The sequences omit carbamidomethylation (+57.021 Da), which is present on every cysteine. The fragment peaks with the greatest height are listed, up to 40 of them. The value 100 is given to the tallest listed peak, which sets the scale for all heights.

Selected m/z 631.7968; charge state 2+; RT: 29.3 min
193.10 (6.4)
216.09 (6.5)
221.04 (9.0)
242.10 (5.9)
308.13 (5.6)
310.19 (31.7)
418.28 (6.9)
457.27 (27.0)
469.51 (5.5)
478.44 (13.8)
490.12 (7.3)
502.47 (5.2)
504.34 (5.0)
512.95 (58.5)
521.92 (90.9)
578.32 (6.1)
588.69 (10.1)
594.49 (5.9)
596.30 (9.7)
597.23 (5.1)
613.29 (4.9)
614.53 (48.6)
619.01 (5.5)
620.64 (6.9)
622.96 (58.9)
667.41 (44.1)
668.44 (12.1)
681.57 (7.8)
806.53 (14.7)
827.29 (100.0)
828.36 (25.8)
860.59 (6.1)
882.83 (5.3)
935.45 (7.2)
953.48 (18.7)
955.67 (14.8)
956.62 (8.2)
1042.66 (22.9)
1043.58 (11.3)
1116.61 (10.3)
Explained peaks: {"310.19": "y2 +YK", "457.27": "y3 +F", "667.41": "y5 +PL", "827.29": "y6 +C", "955.67": "y7 +Q", "478.44": "y7 2+", "1042.66": "y8 +S", "521.92": "y8 2+", "221.04": "b2 +GY", "308.13": "b3 +S", "596.30": "b5 +QC", "806.53": "b7 +PL", "953.48": "b8 +F", "1116.61": "b9 +Y", "512.95": "y8-H2O 2+", "594.49": "y9-H2O 2+", "418.28": "b4-H2O", "578.32": "b5-H2O", "935.45": "b8-H2O", "193.10": "a2", "622.96": "precursor-H2O 2+", "668.44": "y5 isotope", "828.36": "y6 isotope", "956.62": "y7 isotope", "1043.58": "y8 isotope"}
Suggested sequence: GYSQCPLFYK (prob. 99%)
Modifications: only the fixed ones
Theoretical neutral mass: 1261.5801 Da
Mass error: -0.9 ppm
Explained intensity: 82%
From protein: Peptidyl-prolyl cis-trans isomerase (Tb07.28B13.640, Q57WF8)
Residues: 70-79
Protein's organism: Trypanosoma brucei
Neutral mass: 1261.579 Da
Residues whose order the peaks leave open: G1-Y2, P6-L7

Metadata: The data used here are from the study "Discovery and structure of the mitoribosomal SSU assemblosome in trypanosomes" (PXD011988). The sample under study is from Trypanosoma brucei brucei TREU927. Experimental condition: strain: TREU927; material: affinity-purified mitoribosomal small subunit assembly intermediate. The enzyme used for digestion was trypsin. Run on LTQ Orbitrap Elite. The fragment scans are low resolution (about ±0.5 m/z).